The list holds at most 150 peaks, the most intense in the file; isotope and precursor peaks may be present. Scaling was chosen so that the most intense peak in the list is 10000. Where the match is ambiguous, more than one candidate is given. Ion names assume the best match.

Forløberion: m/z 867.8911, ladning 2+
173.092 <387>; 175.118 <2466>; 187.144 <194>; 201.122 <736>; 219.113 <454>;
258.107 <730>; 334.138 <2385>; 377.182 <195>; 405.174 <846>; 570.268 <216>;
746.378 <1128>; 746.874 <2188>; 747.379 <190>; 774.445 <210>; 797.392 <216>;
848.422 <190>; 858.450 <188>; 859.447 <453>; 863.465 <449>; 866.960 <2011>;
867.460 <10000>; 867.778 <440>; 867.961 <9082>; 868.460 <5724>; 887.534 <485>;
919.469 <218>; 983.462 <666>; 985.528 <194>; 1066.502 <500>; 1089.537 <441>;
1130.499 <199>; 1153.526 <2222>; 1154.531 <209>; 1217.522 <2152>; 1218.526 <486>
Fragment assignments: 175.118 [y1 +R] | 570.268 [y4 +M[Oxidation]TF] | 797.392 [y6 +NI] | 983.462 [y8 +AD] | 1130.499 [y9 +M[Oxidation]] | 1217.522 [y10 +S] | 219.113 [b2 +FA] | 334.138 [b3 +D] | 405.174 [b4 +A] | 848.422 [y7-64] | 919.469 [y8-64] | 1066.502 [y9-64] | 1153.526 [y10-64] | 377.182 [a4] | 201.122 [int(LS)] | 258.107 [int(ADA)] | 1154.531 [y10-64 13C] | 1218.526 [y10 13C]
Peptide candidates:
  FADALSM[Oxidation]ADNIM[Oxidation]TFR (fairly confident)
Modifications: oxidation on M7 and oxidation on M12
Molecular formula: C74H115N19O25S2
Theoretical neutral mass: 1733.7753 Da
Share of listed intensity explained: 31%

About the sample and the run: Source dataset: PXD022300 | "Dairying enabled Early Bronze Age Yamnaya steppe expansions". The sample: organism: Homo sapiens; material: dental calculus (ancient). The proteins were cleaved with trypsin. Instrument for these spectra: Q Exactive HF.